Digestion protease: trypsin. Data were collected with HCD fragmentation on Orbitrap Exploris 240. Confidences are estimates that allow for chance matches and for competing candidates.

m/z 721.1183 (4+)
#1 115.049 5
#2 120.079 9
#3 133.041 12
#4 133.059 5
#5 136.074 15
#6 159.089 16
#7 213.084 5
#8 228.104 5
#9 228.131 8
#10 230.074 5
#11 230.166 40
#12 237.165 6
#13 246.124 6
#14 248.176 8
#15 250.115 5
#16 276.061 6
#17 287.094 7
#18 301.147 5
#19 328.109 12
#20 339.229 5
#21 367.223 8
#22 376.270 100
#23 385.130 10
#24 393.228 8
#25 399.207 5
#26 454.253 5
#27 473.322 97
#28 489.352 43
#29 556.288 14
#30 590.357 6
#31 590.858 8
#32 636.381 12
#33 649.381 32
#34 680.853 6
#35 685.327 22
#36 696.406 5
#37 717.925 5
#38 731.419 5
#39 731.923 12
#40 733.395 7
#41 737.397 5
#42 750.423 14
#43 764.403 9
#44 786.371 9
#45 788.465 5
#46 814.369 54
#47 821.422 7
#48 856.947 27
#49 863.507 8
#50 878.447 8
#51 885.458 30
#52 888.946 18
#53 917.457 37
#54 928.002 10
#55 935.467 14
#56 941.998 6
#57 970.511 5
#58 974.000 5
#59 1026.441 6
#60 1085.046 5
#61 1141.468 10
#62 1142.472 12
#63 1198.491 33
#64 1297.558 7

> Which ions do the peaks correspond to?
376.270 = y1 +K[+229.1629]; 489.352 = y2 +L; 649.381 = y3 +C[+57.0215]; 764.403 = y4 +D; 821.422 = y5 +G; 878.447 = y6 +G; 935.467 = y7 +G; 367.223 = b1 +[+229.1629]-H; 454.253 = b2 +S; 301.147 = b3^2 +M[+15.9949]; 680.853 = b9^2; 737.397 = b10^2 +I; 888.946 = b13^2 +STD; 917.457 = b14^2 +G; 974.000 = b15^2 +L; 399.207 = b5-H2O^2; 339.229 = a1; 228.131 = GLG internal; 230.074 = GGD internal; 287.094 = GGGD internal; 120.079 = immonium F; 133.041 = immonium C(cam); 230.166 = tag ion

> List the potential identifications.
[+229.1629]-HSM[+15.9949]LTIFREISTDGLGGGDC[+57.0215]LK[+229.1629] (99%)

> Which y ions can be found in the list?
y1, y2, y3, y4, y5, y6 and y7.

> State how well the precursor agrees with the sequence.
A theoretical m/z of 721.1293 puts the error at -15.2 ppm.

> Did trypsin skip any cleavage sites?
The chain stayed uncut after R8, which makes 1.